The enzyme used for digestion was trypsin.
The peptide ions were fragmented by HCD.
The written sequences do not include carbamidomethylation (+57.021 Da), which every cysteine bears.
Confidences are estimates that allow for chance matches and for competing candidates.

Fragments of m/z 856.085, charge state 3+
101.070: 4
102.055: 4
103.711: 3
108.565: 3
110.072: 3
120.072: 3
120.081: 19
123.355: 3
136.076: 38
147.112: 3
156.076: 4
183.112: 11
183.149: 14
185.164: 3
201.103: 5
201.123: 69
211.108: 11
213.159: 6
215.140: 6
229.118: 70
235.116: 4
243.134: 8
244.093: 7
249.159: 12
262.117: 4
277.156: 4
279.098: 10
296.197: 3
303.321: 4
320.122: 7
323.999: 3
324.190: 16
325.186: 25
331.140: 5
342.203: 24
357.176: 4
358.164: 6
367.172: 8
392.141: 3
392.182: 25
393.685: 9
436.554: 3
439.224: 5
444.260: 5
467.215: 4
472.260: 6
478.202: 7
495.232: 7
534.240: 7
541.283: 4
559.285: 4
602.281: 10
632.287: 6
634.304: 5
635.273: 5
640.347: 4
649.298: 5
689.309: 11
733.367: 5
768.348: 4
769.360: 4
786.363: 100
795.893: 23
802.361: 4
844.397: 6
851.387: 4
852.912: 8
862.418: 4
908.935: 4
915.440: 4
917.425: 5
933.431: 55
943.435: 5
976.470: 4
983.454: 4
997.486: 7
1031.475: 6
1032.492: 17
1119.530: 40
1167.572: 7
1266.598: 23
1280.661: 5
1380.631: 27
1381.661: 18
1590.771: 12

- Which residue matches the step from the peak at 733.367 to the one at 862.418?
  The gap is 129.051, which matches glutamate (E), residue mass 129.043.

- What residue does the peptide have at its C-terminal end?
  Histidine (H)

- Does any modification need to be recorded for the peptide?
  No.

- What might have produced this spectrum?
  EVLYDLENPINFSVFPGHQGGPH
Match probability: 99%

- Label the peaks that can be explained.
  156.076 -> y1+, 367.172 -> y4+, 495.232 -> y5+, 632.287 -> y6+, 689.309 -> y7+, 786.363 -> y8+, 393.685 -> y8++, 933.431 -> y9+, 467.215 -> y9++, 1032.492 -> y10+, 1119.530 -> y11+, 1266.598 -> y12+, 1380.631 -> y13+, 1590.771 -> y15+, 795.893 -> y15++, 852.912 -> y16++, 917.425 -> y17++, 229.118 -> b2+, 342.203 -> b3+, 733.367 -> b6+, 862.418 -> b7+, 976.470 -> b8+, 235.116 -> y2-H2O+, 478.202 -> y5-NH3+, 211.108 -> b2-H2O+, 324.190 -> b3-H2O+, 602.281 -> b5-H2O+, 844.397 -> b7-H2O+, 102.055 -> a1+, 201.123 -> a2+, 185.164 -> int(VL-CO), 213.159 -> int(VL), 215.140 -> int(LE-CO), 243.134 -> int(LE), 244.093 -> int(EN), 249.159 -> int(LY-CO), 262.117 -> int(NF), 277.156 -> int(LY), 279.098 -> int(YD), 325.186 -> int(NPI), 357.176 -> int(LEN), 392.182 -> int(LYD), 534.240 -> int(PGHQGG), 559.285 -> int(PINFS), 101.070 -> Q immonium, 110.072 -> H immonium, 120.081 -> F immonium, 136.076 -> Y immonium

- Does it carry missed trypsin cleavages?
  No site was missed.

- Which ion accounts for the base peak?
  Ion y8+ is the peak at m/z 786.363: the last 8 residues (PGHQGGPH), charge 1+.